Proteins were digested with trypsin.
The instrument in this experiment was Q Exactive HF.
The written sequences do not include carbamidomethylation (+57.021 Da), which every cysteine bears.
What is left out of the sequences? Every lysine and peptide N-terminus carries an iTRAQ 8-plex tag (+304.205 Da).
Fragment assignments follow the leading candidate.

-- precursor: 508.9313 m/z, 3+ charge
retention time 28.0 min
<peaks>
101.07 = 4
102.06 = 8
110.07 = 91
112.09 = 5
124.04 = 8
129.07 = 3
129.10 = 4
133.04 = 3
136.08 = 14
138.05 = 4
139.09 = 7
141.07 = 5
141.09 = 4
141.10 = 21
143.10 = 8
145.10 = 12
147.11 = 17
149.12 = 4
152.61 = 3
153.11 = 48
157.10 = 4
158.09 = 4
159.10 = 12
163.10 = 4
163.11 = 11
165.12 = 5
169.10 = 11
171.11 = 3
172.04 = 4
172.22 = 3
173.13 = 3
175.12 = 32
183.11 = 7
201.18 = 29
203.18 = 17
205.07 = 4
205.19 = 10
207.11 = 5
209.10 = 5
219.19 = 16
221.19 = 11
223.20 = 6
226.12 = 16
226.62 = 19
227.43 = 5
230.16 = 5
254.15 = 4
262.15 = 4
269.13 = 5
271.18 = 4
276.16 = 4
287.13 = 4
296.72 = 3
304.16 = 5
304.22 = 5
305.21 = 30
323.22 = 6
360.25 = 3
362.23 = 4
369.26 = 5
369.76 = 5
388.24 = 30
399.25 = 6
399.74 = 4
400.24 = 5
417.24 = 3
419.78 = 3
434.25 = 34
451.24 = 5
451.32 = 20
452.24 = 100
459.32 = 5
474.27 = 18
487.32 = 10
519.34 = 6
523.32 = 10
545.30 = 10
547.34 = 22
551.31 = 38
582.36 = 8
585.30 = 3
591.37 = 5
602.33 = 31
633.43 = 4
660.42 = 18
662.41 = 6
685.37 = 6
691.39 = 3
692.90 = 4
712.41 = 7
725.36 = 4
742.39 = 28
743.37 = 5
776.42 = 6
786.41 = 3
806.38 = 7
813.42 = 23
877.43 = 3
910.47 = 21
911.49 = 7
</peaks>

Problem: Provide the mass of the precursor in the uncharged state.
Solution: First m/z − 1.00728, then × 3: 1523.772 Da.

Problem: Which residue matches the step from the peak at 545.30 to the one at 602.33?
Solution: The spacing comes out at 57.03. That corresponds to glycine (G), residue mass 57.02.

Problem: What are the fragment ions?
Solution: imm(E) 102.06, imm(R-NH3) 112.09, y(1)-NH3 158.09, y(1) 175.12, internal PAG 226.12, y(2)-NH3 287.13, y(2) 304.16, y(3) 417.24, b(1) 452.24, y(4) 474.27, b(2)-CH4SO 487.32, a(2) 523.32, y(5) 545.30, b(2) 551.31, y(6)-NH3 585.30, y(6) 602.33, y(7)-CH4SO 685.37, y(8)-CH4SO 742.39, b(5) 776.42, y(8) 806.38, y(9)-CH4SO 813.42, y(9) 877.43, y(10)-CH4SO 910.47

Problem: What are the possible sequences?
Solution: M(ox)VPAGM(ox)GAGLER
Estimated confidence: near certain
Competing matches: none

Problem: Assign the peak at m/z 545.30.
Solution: mz=545.30; ion=y(5); description=the last 5 residues (AGLER), charge 1+

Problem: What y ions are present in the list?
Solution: y1, y2, y3, y4, y5, y6, y8 and y9.

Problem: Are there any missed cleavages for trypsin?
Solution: Zero missed sites.

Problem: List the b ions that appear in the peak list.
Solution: b1, b2 and b5.